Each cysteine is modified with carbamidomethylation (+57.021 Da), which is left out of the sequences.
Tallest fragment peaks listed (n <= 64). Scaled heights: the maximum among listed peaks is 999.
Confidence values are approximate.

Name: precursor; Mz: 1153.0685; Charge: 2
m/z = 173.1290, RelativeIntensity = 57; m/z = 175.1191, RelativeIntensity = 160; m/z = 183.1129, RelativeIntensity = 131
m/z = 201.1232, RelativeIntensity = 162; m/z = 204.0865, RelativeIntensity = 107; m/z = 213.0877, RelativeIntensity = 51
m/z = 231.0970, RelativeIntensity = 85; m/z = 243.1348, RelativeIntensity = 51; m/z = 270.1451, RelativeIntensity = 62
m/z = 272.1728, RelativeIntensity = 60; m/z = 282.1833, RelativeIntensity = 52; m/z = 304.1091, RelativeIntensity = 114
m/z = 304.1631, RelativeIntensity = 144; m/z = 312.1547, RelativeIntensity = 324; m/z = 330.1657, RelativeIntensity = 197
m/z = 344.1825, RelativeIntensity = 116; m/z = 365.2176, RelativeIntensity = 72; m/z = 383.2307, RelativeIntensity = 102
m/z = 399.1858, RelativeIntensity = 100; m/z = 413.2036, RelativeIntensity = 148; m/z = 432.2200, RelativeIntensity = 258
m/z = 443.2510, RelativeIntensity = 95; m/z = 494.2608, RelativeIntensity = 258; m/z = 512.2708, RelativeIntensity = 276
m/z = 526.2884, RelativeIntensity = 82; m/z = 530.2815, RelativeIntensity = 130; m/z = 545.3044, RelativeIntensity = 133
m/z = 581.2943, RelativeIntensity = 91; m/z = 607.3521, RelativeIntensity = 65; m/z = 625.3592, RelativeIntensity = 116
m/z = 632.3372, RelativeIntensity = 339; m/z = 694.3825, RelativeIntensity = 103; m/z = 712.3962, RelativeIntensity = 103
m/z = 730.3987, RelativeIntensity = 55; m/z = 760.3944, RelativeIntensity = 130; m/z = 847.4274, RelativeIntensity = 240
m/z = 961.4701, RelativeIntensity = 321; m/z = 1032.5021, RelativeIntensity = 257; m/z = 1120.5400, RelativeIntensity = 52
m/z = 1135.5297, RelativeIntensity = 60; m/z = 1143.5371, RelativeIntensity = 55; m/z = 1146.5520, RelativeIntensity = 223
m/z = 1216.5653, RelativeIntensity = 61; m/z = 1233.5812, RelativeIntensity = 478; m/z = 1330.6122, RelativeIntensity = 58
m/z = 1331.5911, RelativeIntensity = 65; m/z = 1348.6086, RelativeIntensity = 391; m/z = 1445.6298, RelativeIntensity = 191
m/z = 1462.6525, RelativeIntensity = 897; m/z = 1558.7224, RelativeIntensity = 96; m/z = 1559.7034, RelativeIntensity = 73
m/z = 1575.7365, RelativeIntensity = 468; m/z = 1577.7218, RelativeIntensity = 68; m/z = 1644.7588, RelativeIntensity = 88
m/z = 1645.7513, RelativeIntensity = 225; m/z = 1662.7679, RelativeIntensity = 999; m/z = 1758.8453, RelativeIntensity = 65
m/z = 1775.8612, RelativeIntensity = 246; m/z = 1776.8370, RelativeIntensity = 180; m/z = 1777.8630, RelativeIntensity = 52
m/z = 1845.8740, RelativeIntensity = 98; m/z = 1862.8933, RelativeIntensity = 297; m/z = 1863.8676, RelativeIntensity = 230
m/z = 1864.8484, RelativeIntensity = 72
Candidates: {"VTELSLSLNDSNANSQSLQER": 0.99}
Modifications: none
Molecular formula: C93H157N29O39
Theoretical neutral mass: 2304.1193 Da
Share of listed intensity explained: 78%
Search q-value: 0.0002
Order not shown by the fragments: V1-T2
Interpreted peaks:
173.13 → a2
175.12 → y1
183.11 → b2-H2O
201.12 → b2
213.09 → int TE-H2O
231.10 → int TE
243.13 → int EL
304.16 → y2
312.15 → b3-H2O
330.17 → b3
344.18 → int TEL
432.22 → y3
443.25 → b4
512.27 → b5-H2O
530.28 → b5
545.30 → y4
625.36 → b6-H2O
632.34 → y5
730.40 → b7
760.39 → y6
847.43 → y7
961.47 → y8
1032.50 → y9
1146.55 → y10
1216.57 → y11-NH3
1233.58 → y11
1331.59 → y12-NH3
1348.61 → y12
1445.63 → y13-NH3
1462.65 → y13
1558.72 → y14-NH3
1575.74 → y14
1644.76 → y15-H2O
1645.75 → y15-NH3
1662.77 → y15
1775.86 → y16
1845.87 → y17-NH3
1862.89 → y17

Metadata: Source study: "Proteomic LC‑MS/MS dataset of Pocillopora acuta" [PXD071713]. The sample was prepared from Pocillopora acuta. Sample conditions: material: whole larvae (pool of 10); time: stage 4 settler. Peptides were generated by digestion with trypsin. Run on Q Exactive HF, fragmented with HCD.